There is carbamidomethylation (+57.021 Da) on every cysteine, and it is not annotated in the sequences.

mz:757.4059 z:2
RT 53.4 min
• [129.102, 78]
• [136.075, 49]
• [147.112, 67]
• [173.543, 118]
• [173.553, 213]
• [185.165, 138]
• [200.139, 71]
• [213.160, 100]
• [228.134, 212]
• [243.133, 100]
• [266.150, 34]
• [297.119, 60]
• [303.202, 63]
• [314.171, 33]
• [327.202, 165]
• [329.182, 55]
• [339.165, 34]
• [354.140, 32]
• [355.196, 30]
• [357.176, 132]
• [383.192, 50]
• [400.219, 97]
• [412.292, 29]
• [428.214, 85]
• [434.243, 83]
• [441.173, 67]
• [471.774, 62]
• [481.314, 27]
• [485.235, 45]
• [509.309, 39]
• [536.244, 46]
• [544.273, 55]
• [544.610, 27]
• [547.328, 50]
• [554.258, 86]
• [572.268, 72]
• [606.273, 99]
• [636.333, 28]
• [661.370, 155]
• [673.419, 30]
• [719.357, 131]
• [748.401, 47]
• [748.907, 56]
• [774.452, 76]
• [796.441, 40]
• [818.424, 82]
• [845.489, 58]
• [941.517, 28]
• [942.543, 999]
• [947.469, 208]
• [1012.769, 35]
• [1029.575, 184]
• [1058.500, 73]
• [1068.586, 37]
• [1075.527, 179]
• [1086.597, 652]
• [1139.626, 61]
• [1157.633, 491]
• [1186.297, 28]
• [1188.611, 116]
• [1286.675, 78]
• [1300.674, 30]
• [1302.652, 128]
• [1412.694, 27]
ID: GGLEAGSPAINLMGVK
Est. probability: 99%
Competing matches: nothing close
Chemical formula: C65H112N18O21S
Mass error: +0.2 ppm
Matched intensity: 64%
Cleavages seen: 12 of 15
From protein: Protein mono-ADP-ribosyltransferase PARP9 (Parp9, Q8CAS9)
Residues: 516-531
Species: Mus musculus
Precursor neutral mass: 1512.797 Da
Order not shown by the fragments: G1-L3, G14-V15
Annotated peaks: y1-H2O at 129.102 | y1 at 147.112 | a3 at 200.139 | b3 at 228.134 | LE internal at 243.133 | y3 at 303.202 | LEA internal at 314.171 | a4 at 329.182 | b4-H2O at 339.165 | b4 at 357.176 | a5 at 400.219 | b5 at 428.214 | y4 at 434.243 | y9++ at 471.774 | b6 at 485.235 | PAINL internal at 509.309 | a7 at 544.273 | y5 at 547.328 | b7-H2O at 554.258 | b7 at 572.268 | y6 at 661.370 | parent-H2O++ at 748.401 | parent-H2O++ M+1 at 748.907 | y7 at 774.452 | y8 at 845.489 | y9 at 942.543 | y10 at 1029.575 | y11-H2O at 1068.586 | y11 at 1086.597 | y12-H2O at 1139.626 | y12 at 1157.633 | y13 at 1286.675
Likely interfering peptide: IVNLQEVLSENEK/2 at m/z 757.91, with b2 at 213.160 | b3 at 327.202 | y5 at 606.273 | y6 at 719.357 | y7 at 818.424 | y8 at 947.469 | y9 at 1075.527 | y10 at 1188.611 | y11 at 1302.652

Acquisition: This sample is of Mus musculus origin. The sample: material: macrophage protein extract; treatment: LPS stimulation overnight; dose: 500 ng/ml LPS; extract: immunoprecipitation with biotinylated monoclonal antibody. The digest was prepared with trypsin. Which instrument and fragmentation? Orbitrap Fusion Lumos and HCD.